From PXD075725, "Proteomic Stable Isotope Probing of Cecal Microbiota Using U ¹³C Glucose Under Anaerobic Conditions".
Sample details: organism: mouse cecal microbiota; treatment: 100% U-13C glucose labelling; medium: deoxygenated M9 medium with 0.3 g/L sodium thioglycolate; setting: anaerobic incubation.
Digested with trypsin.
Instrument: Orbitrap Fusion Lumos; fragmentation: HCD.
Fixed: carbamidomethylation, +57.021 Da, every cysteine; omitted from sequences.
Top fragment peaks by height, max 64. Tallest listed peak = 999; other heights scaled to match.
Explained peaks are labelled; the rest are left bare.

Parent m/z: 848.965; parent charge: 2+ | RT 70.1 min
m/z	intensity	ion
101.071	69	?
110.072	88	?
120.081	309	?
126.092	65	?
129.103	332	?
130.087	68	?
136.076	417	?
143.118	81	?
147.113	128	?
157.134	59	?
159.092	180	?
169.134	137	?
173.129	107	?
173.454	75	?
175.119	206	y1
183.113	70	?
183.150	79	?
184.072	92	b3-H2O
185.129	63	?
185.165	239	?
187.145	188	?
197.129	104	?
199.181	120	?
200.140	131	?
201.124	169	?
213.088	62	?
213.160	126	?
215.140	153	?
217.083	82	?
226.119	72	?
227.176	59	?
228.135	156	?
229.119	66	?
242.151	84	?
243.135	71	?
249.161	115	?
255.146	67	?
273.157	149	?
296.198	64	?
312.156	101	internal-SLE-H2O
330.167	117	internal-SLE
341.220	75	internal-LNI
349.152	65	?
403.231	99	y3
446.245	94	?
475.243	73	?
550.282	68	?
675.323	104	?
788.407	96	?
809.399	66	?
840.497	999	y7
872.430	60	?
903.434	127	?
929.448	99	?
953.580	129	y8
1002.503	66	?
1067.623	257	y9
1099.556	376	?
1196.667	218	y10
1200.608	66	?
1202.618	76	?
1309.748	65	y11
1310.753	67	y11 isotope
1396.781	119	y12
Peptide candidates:
  GSGVSLENIPLNIVER | very high, 99%
Mods: none
Elemental formula: C73H125N21O25
Calculated mass: 1695.9155 Da
Share of listed intensity explained: 30%
Measured neutral mass: 1695.915 Da
Residues whose order the peaks leave open: G1-V4, P10-I13, V14-E15